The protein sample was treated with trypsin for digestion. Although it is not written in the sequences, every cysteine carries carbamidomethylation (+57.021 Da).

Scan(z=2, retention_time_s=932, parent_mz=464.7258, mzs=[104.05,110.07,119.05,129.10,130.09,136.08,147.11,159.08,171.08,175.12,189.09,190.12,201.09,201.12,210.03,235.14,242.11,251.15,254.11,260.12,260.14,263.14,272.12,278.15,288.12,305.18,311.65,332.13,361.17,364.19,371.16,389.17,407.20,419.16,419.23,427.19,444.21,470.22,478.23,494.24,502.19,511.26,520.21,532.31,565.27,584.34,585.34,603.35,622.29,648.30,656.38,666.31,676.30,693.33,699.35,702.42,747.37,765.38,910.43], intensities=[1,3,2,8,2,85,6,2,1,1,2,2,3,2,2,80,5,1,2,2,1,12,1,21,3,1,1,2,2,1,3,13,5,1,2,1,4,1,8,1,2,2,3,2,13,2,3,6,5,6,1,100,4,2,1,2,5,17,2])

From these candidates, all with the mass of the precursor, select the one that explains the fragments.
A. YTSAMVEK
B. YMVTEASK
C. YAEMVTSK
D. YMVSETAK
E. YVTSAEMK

Answer: E
Matched b and y ions by option: 2 for A, 3 for B, 2 for C, 2 for D and 9 for E.

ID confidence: very strong
What each peak is:
| m/z | ion |
|---|---|
| 104.05 | Imm-M |
| 129.10 | y1-H2O |
| 130.09 | y1-NH3 |
| 136.08 | Imm-Y |
| 147.11 | y1 |
| 159.08 | internal SA |
| 171.08 | internal TS-H2O |
| 189.09 | internal TS |
| 201.09 | internal AE |
| 201.12 | internal VT |
| 235.14 | a2 |
| 260.14 | y2-H2O |
| 263.14 | b2 |
| 278.15 | y2 |
| 288.12 | internal SAE |
| 332.13 | internal AEM |
| 364.19 | b3 |
| 389.17 | internal TSAE |
| 407.20 | y3 |
| 419.16 | internal SAEM |
| 478.23 | y4 |
| 565.27 | y5 |
| 648.30 | y6-H2O |
| 666.31 | y6 |
| 747.37 | y7-H2O |
| 765.38 | y7 |
Probably mixed in: IHENQAVAINSAK/3 at m/z 465.58, with b2 251.15, y3 305.18, y4 419.23, b4 494.24, y6 603.35, b5 622.29, b6 693.33, y7 702.42